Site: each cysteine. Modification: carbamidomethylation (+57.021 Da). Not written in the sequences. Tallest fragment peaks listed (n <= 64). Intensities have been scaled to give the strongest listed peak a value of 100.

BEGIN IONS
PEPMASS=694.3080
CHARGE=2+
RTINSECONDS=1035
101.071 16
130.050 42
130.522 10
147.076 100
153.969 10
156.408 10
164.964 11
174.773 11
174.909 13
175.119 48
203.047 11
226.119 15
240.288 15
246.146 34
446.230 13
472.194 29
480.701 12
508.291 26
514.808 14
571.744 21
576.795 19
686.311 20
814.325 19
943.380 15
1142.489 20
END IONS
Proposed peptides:
1) PQDSGGSANEQAVQ, high, 90%
Calculated monoisotopic mass: 1386.6012 Da; Intensity explained: 47%; Cleavages seen: 5 of 13; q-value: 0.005; Protein's organism: Mus musculus; Measured neutral mass: 1386.601 Da
Matched peaks: imm(Q) (101.071), y1-NH3 (130.050), y1 (147.076), b2 (226.119), y2 (246.146), b9 (814.325), b10 (943.380), b12 (1142.489)

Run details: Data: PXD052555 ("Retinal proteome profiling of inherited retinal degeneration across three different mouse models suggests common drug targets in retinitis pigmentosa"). Origin (species): Mus musculus. The sample: material: retina; genotype: wild type; health: healthy; time: postnatal day 38; setting: dark rearing to postnatal day 28, then cyclic light rearing for 9 days; sex: female. Cleaved with trypsin. Setup: Q Exactive, HCD.